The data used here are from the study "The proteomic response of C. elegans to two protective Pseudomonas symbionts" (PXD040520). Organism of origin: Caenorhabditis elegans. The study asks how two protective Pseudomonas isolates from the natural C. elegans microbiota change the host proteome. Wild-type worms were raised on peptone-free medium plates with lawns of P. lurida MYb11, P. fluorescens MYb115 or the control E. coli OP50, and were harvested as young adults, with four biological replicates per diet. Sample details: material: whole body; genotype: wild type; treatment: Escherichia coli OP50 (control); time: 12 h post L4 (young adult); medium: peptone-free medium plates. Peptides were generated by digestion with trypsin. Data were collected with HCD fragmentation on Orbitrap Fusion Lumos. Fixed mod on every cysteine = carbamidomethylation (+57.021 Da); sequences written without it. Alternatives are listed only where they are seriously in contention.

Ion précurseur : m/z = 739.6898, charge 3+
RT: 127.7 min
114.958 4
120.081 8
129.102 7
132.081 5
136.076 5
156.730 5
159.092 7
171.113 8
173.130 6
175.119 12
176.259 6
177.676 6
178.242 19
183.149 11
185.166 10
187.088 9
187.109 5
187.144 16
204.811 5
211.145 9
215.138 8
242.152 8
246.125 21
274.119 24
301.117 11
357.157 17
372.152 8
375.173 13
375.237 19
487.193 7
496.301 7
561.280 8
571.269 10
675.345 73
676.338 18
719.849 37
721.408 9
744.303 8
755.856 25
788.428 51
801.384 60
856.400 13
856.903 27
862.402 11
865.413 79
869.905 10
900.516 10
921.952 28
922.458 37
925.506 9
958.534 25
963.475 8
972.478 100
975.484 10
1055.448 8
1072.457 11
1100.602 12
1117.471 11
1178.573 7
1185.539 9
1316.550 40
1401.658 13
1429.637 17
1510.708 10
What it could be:
  SWTIQYGSGDAAGILGQDTVR with a sodium ion in place of a proton (+21.982 Da) (unlocalised) (90%)
Taxon: Caenorhabditis elegans
Ion assignments: imm. Y 136.076; imm. W 159.092; internal GI 171.113; y1 175.119; internal TI-CO 187.144; internal TI 215.138; internal IQ 242.152; a2 246.125; b2 274.119; internal GQD 301.117; b3-H2O 357.157; b3 375.173; y3 375.237; y6 675.345; y15^2 719.849; y7 788.428; y16^2 801.384; y17-H2O^2 856.400; y17-NH3^2 856.903; y17^2 865.413; y18^2 921.952; y18^2 isotope 922.458; y9 958.534; y19-H2O^2 963.475; y19^2 972.478; y11 1100.602; b10 1117.471; b13 1316.550; b14 1429.637